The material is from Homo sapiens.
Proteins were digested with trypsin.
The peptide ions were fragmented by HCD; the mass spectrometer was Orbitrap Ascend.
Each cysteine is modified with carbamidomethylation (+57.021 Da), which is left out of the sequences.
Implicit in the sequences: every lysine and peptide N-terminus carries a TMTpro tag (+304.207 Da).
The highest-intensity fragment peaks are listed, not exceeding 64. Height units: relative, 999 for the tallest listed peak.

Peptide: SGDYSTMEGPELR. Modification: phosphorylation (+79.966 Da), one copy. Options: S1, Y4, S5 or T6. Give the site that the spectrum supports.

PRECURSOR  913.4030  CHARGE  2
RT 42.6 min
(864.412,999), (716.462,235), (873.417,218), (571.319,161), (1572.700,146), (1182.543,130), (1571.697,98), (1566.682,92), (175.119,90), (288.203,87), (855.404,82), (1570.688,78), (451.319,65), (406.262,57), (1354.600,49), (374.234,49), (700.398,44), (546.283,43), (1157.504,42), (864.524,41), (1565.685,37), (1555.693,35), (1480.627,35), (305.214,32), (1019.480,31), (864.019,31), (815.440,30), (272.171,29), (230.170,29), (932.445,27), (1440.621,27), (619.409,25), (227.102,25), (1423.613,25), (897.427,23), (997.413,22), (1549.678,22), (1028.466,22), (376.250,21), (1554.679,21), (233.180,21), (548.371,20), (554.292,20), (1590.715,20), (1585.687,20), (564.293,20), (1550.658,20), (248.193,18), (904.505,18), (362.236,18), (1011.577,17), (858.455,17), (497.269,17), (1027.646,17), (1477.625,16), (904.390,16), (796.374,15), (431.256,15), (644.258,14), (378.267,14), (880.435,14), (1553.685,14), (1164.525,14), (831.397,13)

Site assignment: S1 (S(+79.97)GDYSTMEGPELR). The ions b3 at 644.258, y10 at 1182.543 and y12 at 1354.600 fit S1 and not Y4. On the basis of y9 at 1019.480, y10 at 1182.543 and y12 at 1354.600, the site that fits is S1, not S5. The site that agrees with y9 at 1019.480, y10 at 1182.543 and y12 at 1354.600 is S1 and not T6.

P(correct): 99%
Explained peaks: {"y1": 175.119, "internal PE": 227.102, "y2": 288.203, "whole tag": 305.214, "b2-H3PO4": 431.256, "y4-NH3": 497.269, "b3-H3PO4": 546.283, "y5-NH3": 554.292, "y5": 571.319, "b3": 644.258, "b5-H3PO4": 796.374, "y7": 831.397, "parent-H3PO4 2+": 864.412, "b6-H3PO4": 897.427, "parent-H2O 2+": 904.390, "y8": 932.445, "y9": 1019.480, "b7-H3PO4": 1028.466, "b8-H3PO4": 1157.504, "y10-H2O": 1164.525, "y10": 1182.543, "y12": 1354.600, "b11-H3PO4": 1440.621}